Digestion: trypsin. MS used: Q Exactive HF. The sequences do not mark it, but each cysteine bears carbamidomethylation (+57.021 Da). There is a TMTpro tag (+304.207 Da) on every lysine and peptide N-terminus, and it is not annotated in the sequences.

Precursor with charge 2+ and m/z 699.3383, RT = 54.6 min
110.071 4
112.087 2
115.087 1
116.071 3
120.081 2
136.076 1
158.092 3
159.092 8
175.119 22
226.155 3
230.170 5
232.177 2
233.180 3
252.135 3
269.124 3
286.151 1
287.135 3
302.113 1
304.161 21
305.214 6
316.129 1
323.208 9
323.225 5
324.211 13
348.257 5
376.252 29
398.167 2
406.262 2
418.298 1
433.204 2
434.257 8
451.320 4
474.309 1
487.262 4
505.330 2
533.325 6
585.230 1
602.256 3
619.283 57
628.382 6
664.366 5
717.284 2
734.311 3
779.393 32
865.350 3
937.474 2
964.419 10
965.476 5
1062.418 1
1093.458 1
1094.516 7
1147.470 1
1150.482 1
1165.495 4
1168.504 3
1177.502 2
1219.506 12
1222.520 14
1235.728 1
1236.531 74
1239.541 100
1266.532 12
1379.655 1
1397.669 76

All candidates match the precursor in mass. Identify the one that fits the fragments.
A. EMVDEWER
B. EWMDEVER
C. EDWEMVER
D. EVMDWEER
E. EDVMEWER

Final answer: D, EVMDWEER. Ion matches (b and y): 9 for A, 5 for B, 5 for C, 13 for D and 7 for E.

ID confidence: 0.99
Labelled peaks: 175.119 = y1, 304.161 = y2, 433.204 = y3, 619.283 = y4, 734.311 = y5, 865.350 = y6, 964.419 = y7, 434.257 = b1, 533.325 = b2, 664.366 = b3, 779.393 = b4, 965.476 = b5, 1094.516 = b6, 158.092 = y1-NH3, 286.151 = y2-H2O, 287.135 = y2-NH3, 602.256 = y4-NH3, 717.284 = y5-NH3, 406.262 = a1, 505.330 = a2, 937.474 = a5, 1397.669 = precursor, 112.087 = imm(R-NH3), 159.092 = imm(W), 305.214 = cleaved tag